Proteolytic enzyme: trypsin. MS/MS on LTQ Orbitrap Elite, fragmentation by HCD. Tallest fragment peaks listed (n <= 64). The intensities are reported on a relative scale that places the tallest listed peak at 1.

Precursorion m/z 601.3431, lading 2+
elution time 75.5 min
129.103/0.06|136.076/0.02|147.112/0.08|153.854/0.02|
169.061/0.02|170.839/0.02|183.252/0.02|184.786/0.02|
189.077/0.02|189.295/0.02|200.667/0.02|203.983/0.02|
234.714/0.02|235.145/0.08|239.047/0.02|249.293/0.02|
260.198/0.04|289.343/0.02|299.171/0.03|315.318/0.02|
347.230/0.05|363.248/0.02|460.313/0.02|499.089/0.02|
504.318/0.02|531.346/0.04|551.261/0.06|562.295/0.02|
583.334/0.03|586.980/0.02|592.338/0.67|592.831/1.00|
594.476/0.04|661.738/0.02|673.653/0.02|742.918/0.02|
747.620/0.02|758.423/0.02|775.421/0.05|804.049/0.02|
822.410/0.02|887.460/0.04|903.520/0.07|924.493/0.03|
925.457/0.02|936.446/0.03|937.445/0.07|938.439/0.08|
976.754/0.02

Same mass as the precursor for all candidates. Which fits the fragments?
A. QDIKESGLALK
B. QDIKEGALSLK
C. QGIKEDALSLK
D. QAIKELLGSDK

Answer: C

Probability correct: 0.99
Fragment ions:
- parent-NH3^2, 592.831
- parent-H2O^2, 592.338
- y1, 147.112
- y8, 903.520
- y1-H2O, 129.103
- y7, 775.421
- y3, 347.230
- y2, 260.198
- y5, 531.346
- b9-H2O, 924.493
- b3, 299.171
- b9-NH3, 925.457
- y4, 460.313
- b2-NH3, 169.061